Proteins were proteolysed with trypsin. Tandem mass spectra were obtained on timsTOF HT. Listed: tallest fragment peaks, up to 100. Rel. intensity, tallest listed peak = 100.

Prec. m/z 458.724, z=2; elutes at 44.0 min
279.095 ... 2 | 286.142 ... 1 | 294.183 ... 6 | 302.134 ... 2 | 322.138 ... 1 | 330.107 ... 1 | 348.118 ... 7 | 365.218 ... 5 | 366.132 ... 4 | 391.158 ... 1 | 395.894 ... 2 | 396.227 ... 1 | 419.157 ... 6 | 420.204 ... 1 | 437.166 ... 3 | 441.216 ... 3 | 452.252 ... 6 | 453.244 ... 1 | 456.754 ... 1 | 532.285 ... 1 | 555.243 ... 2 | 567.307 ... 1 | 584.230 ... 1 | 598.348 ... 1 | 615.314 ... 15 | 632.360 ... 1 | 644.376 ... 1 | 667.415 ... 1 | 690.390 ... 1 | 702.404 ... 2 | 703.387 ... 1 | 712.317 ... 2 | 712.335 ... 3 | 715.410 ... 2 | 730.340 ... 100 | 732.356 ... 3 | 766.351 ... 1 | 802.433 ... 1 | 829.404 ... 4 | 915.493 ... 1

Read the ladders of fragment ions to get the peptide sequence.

Precursor: m/z 458.724; charge: 2+; neutral mass: 915.433 Da.

With water plus a proton (19.018) as the starting point, the y ladder from the C-terminus reads:
y2 294.183: +275.165 = a gap that could be F + K
y3 365.218: +71.035 = A
y4 452.252: +87.034 = S
y5 615.314: +163.062 = Y
y6 730.340: +115.026 = D
y7 829.404: +99.064 = V
Last y ion to whole peptide (MH+): 87.04 = S

So far the sequence reads SVDYSA[275.165 Da], with masses in place of the unread parts.

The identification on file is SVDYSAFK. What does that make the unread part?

FK weighs 275.163, for the gap of 275.165.
Calculated mass 915.434 Da; observed 915.433 Da.

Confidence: 0.99
Assigned peaks: y(2) = 294.183 | y(3) = 365.218 | y(4) = 452.252 | y(5) = 615.314 | y(6) = 730.340 | y(7) = 829.404 | b(3) = 302.134 | y(6)-H2O = 712.335 | internal-YSA = 322.138 | internal-DYS-H2O = 348.118 | internal-DYS = 366.132 | internal-DYSA = 437.166